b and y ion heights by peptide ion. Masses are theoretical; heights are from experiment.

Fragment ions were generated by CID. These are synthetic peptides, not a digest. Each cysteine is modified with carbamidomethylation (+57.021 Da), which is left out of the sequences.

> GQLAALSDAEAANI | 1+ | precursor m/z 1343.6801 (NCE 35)
1212.585:53 (b13)
1158.600:2 (y12)
1098.543:100 (b12)
1045.516:5 (y11)
1027.505:54 (b11)
974.479:6 (y10)
956.468:37 (b10)
903.442:5 (y9)
827.426:12 (b9)
790.358:6 (y8)
756.389:9 (b8)
703.326:2 (y7)
641.362:6 (b7)
588.299:1 (y6)
554.330:5 (b6)
441.246:2 (b5)

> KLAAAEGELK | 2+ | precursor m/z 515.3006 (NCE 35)
901.499:74 (y9)
883.488:15 (b9)
788.415:100 (y8)
770.404:55 (b8)
717.378:23 (y7)
646.341:17 (y6)
584.340:9 (b6)
575.304:6 (y5)
455.298:6 (b5)
451.253:30 (y9^2+)
446.261:15 (y4)
442.248:11 (b9^2+)
384.261:6 (b4)
313.223:4 (b3)
260.197:40 (y2)
242.186:13 (b2)
228.152:4 (b5^2+)

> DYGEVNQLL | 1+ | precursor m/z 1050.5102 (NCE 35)
919.416:100 (b8)
806.332:24 (b7)
772.420:8 (y7)
678.273:4 (b6)
586.356:3 (y5)
564.230:4 (b5)
487.287:6 (y4)
465.162:2 (b4)

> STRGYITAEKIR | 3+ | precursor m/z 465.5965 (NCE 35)
979.484:7 (b9)
850.442:14 (b8)
779.405:14 (b7)
717.425:57 (y6)
678.357:57 (b6)
654.375:14 (y11^2+)
616.378:93 (y5)
610.835:7 (b11^2+)
603.851:14 (y10^2+)
565.273:43 (b5)
545.341:100 (y4)
525.801:7 (y9^2+)
425.725:21 (b8^2+)
416.298:86 (y3)
390.206:36 (b7^2+)
359.216:64 (y6^2+)
308.692:29 (y5^2+)
288.203:29 (y2)
175.119:7 (y1)

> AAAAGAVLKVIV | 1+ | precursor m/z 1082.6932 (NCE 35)
965.614:88 (b11)
940.619:2 (y10)
852.530:100 (b10)
798.545:1 (y8)
753.462:10 (b9)
625.367:21 (b8)
571.418:3 (y5)
512.283:12 (b7)
458.334:3 (y4)
413.214:3 (b6)

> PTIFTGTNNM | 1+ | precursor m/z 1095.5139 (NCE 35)
998.461:9 (y9)
946.463:82 (b9)
897.413:34 (y8)
832.420:51 (b8)
784.329:100 (y7)
718.377:25 (b7)
637.261:86 (y6)
617.329:9 (b6)
560.308:32 (b5)
536.213:4 (y5)
459.260:5 (b4)
312.192:3 (b3)

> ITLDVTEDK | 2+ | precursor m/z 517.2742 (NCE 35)
920.457:17 (y8)
887.436:3 (b8)
819.409:100 (y7)
772.409:3 (b7)
706.325:23 (y6)
643.366:2 (b6)
591.298:8 (y5)
542.318:4 (b5)
492.230:10 (y4)
460.732:4 (y8^2+)
443.250:6 (b4)
410.208:6 (y7^2+)
391.182:3 (y3)
262.140:4 (y2)
215.139:23 (b2)

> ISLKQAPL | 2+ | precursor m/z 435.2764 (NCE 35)
756.461:31 (y7)
738.451:3 (b7)
669.429:65 (y6)
641.398:100 (b6)
570.361:7 (b5)
556.345:22 (y5)
442.302:2 (b4)
428.250:3 (y4)
378.734:6 (y7^2+)
369.729:44 (b7^2+)
335.218:8 (y6^2+)
321.203:1 (b6^2+)
314.207:2 (b3)
300.192:7 (y3)
229.155:91 (y2)
201.123:25 (b2)

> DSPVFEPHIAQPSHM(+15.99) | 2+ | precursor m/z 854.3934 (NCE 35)
1542.734:1 (b14)
1408.668:2 (y12)
1405.675:4 (b13)
1309.599:13 (y11)
1221.590:43 (b11)
1162.531:18 (y10)
1093.531:14 (b10)
1033.488:100 (y9)
1022.494:19 (b9)
936.436:5 (y8)
909.410:5 (b8)
799.377:9 (y7)
796.880:63 (y14^2+)
772.351:13 (b7)
753.364:44 (y13^2+)
704.838:4 (y12^2+)
686.293:20 (y6)
675.298:18 (b6)
655.303:15 (y11^2+)
615.255:2 (y5)
581.769:2 (y10^2+)
547.269:4 (b10^2+)
546.256:7 (b5)
517.248:7 (y9^2+)
487.197:33 (y4)
468.721:4 (y8^2+)
400.192:2 (y7^2+)
399.187:5 (b4)
390.144:1 (y3)
303.112:5 (y2)

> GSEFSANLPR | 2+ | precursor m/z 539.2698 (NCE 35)
933.479:3 (y8)
903.421:3 (b9)
806.368:40 (b8)
804.436:41 (y7)
693.284:9 (b7)
657.368:67 (y6)
579.241:11 (b6)
570.336:36 (y5)
510.759:8 (y9^2+)
508.204:29 (b5)
499.299:33 (y4)
467.243:20 (y8^2+)
421.172:19 (b4)
402.722:7 (y7^2+)
385.256:31 (y3)
329.188:3 (y6^2+)
274.103:8 (b3)
272.172:100 (y2)
175.119:7 (y1)

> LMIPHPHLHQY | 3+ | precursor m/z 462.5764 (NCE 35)
794.394:5 (y6)
697.342:1 (y5)
636.819:43 (y10^2+)
602.824:6 (b10^2+)
592.328:6 (b5)
571.299:100 (y9^2+)
538.795:12 (b9^2+)
514.757:80 (y8^2+)
466.230:11 (y7^2+)
447.199:6 (y3)
397.701:8 (y6^2+)
358.216:5 (b3)
310.140:3 (y2)
245.132:26 (b2)
182.081:8 (y1)